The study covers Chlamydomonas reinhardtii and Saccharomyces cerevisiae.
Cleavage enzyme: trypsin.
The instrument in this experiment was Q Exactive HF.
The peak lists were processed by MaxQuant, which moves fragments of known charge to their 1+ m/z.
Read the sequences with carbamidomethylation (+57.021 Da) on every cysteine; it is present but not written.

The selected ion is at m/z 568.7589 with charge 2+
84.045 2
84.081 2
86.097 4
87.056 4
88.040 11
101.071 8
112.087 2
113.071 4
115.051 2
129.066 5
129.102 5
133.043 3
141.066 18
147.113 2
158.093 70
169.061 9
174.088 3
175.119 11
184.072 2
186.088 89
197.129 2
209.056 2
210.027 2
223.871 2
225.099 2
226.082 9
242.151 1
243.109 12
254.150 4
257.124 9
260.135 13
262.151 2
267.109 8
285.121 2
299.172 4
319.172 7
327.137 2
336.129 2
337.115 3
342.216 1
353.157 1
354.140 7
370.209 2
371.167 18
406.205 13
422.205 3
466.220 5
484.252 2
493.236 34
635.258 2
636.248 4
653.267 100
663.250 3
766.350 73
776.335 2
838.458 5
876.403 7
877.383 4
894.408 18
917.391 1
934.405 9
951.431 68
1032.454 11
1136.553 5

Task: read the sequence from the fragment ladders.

The precursor, m/z 568.7589 with charge state 2+, has neutral mass 1135.503 Da.

y ladder, read from the C-terminal end, beginning with water plus a proton (19.018):
y1 175.119: +156.101 = R
y2 262.151: +87.032 = S
y3 319.172: +57.021 = G
y4 406.205: +87.033 = S
y5 493.236: +87.031 = S
y6 653.267: +160.031 = C(+57.02)
y7 766.350: +113.083 = L/I
y8 894.408: +128.058 = Q
y9 951.431: +57.023 = G
What is left from the last y ion to MH+: 185.08 = maybe A + N, or G + Q; order not shown

We read the b series from the N-terminus, starting from a proton (1.007):
b2 186.088: +185.081 = maybe A + N, or G + Q; order not shown
b3 243.109: +57.021 = G
b4 371.167: +128.058 = Q
b5 484.252: +113.085 = L/I

Together the steps give <185.081>GQLCSSGSR, with each open stretch written as its mass. Any L could be I.

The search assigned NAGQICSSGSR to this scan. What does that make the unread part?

185.081: NA, 185.080 by calculation
Calculated mass 1135.504 Da; observed 1135.503 Da.

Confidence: 0.99
Peak labels:
mz,ion
84.045,Q-NH3 immonium
86.097,L/I immonium
87.056,a1
101.071,Q immonium
112.087,R-NH3 immonium
129.066,internal-AG
133.043,C(cam) immonium
158.093,a2
169.061,b2-NH3
175.119,y1
186.088,b2
225.099,b3-H2O
226.082,b3-NH3
242.151,internal-QI
243.109,b3
257.124,internal-AGQ
262.151,y2
299.172,internal-GQI
319.172,y3
327.137,y6^2+
353.157,b4-H2O
354.140,b4-NH3
370.209,internal-AGQI
371.167,b4
406.205,y4
484.252,b5
493.236,y5
635.258,y6-H2O
653.267,y6
766.350,y7
876.403,y8-H2O
877.383,y8-NH3
894.408,y8
934.405,y9-NH3
951.431,y9